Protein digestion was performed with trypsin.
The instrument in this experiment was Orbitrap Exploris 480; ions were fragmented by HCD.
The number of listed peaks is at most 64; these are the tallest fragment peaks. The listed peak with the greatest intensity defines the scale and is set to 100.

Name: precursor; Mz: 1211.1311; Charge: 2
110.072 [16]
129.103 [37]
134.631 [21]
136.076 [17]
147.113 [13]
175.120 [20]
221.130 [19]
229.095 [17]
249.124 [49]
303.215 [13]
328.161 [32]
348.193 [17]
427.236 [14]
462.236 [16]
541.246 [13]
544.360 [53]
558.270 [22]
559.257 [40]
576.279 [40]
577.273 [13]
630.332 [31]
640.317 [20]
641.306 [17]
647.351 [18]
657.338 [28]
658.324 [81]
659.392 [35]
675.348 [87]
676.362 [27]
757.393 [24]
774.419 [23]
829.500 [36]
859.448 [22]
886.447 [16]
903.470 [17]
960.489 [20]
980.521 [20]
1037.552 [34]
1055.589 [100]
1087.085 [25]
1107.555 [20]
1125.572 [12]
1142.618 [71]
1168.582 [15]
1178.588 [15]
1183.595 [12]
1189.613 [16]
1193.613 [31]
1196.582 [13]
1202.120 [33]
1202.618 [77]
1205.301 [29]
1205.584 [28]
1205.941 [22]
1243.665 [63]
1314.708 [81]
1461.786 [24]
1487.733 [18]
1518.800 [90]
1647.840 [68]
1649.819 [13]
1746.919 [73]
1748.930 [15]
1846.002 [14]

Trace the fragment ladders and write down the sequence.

With m/z 1211.1311 and charge 2+, the precursor has a neutral mass of 2420.248 Da.

Starting from water plus a proton (19.018), the y series reads from the C-terminus:
y1 147.113: +128.095 = K
y2 303.215: +156.102 = R
y4 544.360: +241.145 = a gap that may be L/I + Q (this step gives no order)
y5 659.392: +115.032 = D
y7 829.500: +170.108 = a gap that may be A + V, or G + L/I (this step gives no order)
y9 1055.589: +226.089 = a gap that may be E + P (this step gives no order)
y10 1142.618: +87.029 = S
y11 1243.665: +101.047 = T
y12 1314.708: +71.043 = A
y13 1461.786: +147.078 = F
y14 1518.800: +57.014 = G
y15 1647.840: +129.040 = E
y16 1746.919: +99.079 = V
y17 1846.002: +99.083 = V
MH+ - last y ion: 575.25 = a gap, not read here

b series, reading in from the N-terminus, initial value a proton (1.007):
b2 249.124: +248.117 = a gap that may be F + T (this step gives no order)
b3 348.193: +99.069 = V
b4 462.236: +114.043 = N
b5 576.279: +114.043 = N
b6 675.348: +99.069 = V
b7 774.419: +99.071 = V
b8 903.470: +129.051 = E
b9 960.489: +57.019 = G
b10 1107.555: +147.066 = F
b11 1178.588: +71.033 = A

Partial sequence: [248.117 Da]VNNVVEGFATS[226.089 Da][170.108 Da]D[241.145 Da]RK.

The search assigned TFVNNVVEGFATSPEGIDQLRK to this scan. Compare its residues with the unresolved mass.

The gap of 248.117 is TF, calculated 248.116.
The gap of 226.089 is PE, calculated 226.095.
The gap of 170.108 is GI, calculated 170.106.
The gap of 241.145 is QL, calculated 241.143.
Its calculated mass is 2420.234 Da, and the precursor gives 2420.248.

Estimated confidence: high, 99%
Peak assignments: 129.103: y1-18, 147.113: y1, 221.130: a2, 229.095: NN internal, 249.124: b2, 303.215: y2, 328.161: VNN internal, 348.193: b3, 462.236: b4, 544.360: y4, 558.270: b5-18, 559.257: b5-17, 576.279: b5, 647.351: a6, 657.338: b6-18, 658.324: b6-17, 659.392: y5, 675.348: b6, 757.393: b7-17, 774.419: b7, 829.500: y7, 886.447: b8-17, 903.470: b8, 960.489: b9, 980.521: y18(2+), 1037.552: y19(2+), 1055.589: y9, 1087.085: y20(2+), 1107.555: b10, 1142.618: y10, 1178.588: b11, 1202.120: precursor-18(2+), 1202.618: precursor-17(2+), 1243.665: y11, 1314.708: y12, 1461.786: y13, 1518.800: y14, 1647.840: y15, 1746.919: y16, 1846.002: y17